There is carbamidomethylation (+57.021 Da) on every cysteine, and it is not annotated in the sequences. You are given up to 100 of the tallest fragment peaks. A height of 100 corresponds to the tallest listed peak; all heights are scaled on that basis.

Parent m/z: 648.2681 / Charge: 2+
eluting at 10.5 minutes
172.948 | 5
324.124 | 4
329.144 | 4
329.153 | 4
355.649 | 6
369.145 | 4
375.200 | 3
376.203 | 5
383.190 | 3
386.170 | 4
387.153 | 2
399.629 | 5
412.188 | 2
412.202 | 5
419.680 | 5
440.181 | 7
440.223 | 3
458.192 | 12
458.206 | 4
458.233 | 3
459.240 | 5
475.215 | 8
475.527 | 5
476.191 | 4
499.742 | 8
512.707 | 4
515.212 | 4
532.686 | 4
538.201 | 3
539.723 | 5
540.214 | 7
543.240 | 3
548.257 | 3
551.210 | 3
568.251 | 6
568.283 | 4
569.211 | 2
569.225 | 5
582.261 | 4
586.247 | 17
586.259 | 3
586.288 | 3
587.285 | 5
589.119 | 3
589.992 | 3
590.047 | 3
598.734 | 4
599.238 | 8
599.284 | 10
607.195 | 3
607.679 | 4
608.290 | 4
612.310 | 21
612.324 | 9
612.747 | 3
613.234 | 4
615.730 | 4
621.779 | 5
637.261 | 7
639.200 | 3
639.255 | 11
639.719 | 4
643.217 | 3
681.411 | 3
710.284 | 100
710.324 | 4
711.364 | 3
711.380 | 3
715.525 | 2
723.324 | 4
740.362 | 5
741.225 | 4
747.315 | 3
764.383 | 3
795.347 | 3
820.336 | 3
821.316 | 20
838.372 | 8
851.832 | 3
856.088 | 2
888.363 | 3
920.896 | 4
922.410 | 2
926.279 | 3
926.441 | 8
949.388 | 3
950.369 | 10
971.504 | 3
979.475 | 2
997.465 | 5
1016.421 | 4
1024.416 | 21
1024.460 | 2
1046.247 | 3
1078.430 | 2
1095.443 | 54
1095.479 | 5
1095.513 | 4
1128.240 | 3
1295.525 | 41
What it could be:
  AEAGEQPGT(+79.97)AER	confident
PTMs: phosphorylation on T9; Theoretical neutral mass: 1294.5191 Da; Mass error: +2.0 ppm; Backbone bonds with an ion: 8 of 11; From protein: Ribosomal RNA processing protein 1 homolog A (RRP1, P56182); Residues: 404-415; Species: Homo sapiens; Neutral mass: 1294.522 Da; Residues whose order the peaks leave open: G8-T9, A10-R12
Explained peaks:
y3 375.200
y5 613.234
y6 710.284
y6^2+ 355.649
y7^2+ 419.680
y9 1024.416
y9^2+ 512.707
y10 1095.443
y11^2+ 612.747
b4 329.144
b5 458.192
b6 586.247
y4-98 458.233
y4-18 538.201
y6-98 612.310
y7-98 740.362
y7-18 820.336
y7-17 821.316
y8-18 949.388
y8-17 950.369
y9-98 926.441
y10-98 997.465
y10-17 1078.430
y10-17^2+ 539.723
b5-18 440.181
b6-17 569.225
parent-98^2+ 599.284
parent-18^2+ 639.255
parent 1295.525
int(AGEQ) 386.170
int(EAGE) 387.153

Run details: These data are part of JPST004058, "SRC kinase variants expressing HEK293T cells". This sample is of Homo sapiens origin. Conditions of this sample: strain: HEK293T; material: cell lysate; extract: TiO2 phosphopeptide enrichment. The peptides come from proteins digested with trypsin.